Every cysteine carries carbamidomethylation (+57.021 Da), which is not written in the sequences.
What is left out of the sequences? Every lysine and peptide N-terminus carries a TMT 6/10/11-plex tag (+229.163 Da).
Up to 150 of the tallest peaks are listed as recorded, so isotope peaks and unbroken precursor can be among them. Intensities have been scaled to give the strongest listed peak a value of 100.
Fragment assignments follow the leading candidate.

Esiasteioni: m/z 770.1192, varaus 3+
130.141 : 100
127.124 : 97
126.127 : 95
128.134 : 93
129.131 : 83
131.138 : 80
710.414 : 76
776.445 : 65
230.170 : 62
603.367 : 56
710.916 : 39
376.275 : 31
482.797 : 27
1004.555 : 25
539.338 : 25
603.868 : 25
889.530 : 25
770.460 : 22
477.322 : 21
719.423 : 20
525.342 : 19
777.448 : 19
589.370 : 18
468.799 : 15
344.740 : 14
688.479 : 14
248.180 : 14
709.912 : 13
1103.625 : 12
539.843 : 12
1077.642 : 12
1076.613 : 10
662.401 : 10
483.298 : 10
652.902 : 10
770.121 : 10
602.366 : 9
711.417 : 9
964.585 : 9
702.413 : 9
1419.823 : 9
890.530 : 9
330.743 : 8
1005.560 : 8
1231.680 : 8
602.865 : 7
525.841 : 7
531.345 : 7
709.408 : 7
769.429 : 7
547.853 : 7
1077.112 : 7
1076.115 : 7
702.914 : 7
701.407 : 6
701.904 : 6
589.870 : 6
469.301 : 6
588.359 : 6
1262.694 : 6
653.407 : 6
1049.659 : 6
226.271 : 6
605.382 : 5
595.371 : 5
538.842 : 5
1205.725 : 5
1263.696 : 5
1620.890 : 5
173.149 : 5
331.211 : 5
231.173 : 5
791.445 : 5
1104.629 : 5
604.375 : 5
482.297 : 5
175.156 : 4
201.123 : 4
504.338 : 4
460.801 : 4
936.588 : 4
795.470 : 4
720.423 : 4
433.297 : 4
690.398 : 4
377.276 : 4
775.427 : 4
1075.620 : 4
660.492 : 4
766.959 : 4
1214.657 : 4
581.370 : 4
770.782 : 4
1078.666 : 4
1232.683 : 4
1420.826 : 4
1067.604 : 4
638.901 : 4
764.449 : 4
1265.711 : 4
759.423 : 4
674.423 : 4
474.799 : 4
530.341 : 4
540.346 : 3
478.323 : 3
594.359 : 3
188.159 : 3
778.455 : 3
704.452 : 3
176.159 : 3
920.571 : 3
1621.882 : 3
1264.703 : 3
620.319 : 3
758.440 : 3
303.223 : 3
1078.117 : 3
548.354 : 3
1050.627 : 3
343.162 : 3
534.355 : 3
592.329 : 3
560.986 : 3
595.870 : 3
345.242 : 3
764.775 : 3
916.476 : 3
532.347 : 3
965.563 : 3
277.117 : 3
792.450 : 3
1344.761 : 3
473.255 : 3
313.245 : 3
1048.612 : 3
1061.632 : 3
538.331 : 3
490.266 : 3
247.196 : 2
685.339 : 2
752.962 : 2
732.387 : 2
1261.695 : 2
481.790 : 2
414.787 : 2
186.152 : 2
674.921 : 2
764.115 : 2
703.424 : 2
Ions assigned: reporter 126.127, reporter 127.124, reporter 128.134, reporter 129.131, reporter 130.141, reporter 131.138, intact tag 230.170, intact tag 13C 231.173, internal-P[+15.9949]Y 277.117, a1 303.223, internal-QVD 343.162, b2++ 344.740, b2++ 13C 345.242, y1 376.275, y1 13C 377.276, y2 477.322, y2 13C 478.323, b4++ 482.797, b4++ 13C 483.298, b5++ 539.338, b5++ 13C 539.843, b5++ 13C2 540.346, y3-NH3 588.359, b6-H2O++ 594.359, b6++ 603.367, b6++ 13C 603.868, b6++ 13C2 604.375, y3 605.382, b7++ 652.902, b7++ 13C 653.407, y4 662.401, b2 688.479, y5-H2O 701.407, b8-NH3++ 701.904, b8++ 710.414, b8++ 13C 710.916, b8++ 13C2 711.417, y5 719.423, y5 13C 720.423, y6-H2O 758.440, y6-NH3 759.423, p-H2O+++ 764.115, p-NH3+++ 764.449, b9++ 766.959, p+++ 770.121, p+++ 13C 770.460, y6 776.445, y6 13C 777.448, y6 13C2 778.455, b10++ 795.470, y7 889.530, y7 13C 890.530, a4 936.588, b4 964.585, y8 1004.555, y8 13C 1005.560, y9 1103.625, y9 13C 1104.629, b6 1205.725, y10-NH3 1214.657, y10 1231.680, y10 13C 1232.683, y11 1344.761, b8 1419.823, b8 13C 1420.826, y13 1620.890, y13 13C 1621.882
Peptide: TKP[+15.9949]YIQVDIGGGQTK [0.75]; something else [0.25]
Precursor neutral mass: 2307.336 Da

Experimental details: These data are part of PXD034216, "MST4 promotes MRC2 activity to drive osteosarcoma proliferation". The sample under study is from Homo sapiens. Conditions of this sample: strain: SaOS-2; material: osteosarcoma cells; tmt mix: MST4 overexpression and empty vector control, three replicates each. Proteins were proteolysed with trypsin. Spectra were recorded on Orbitrap Fusion using HCD fragmentation.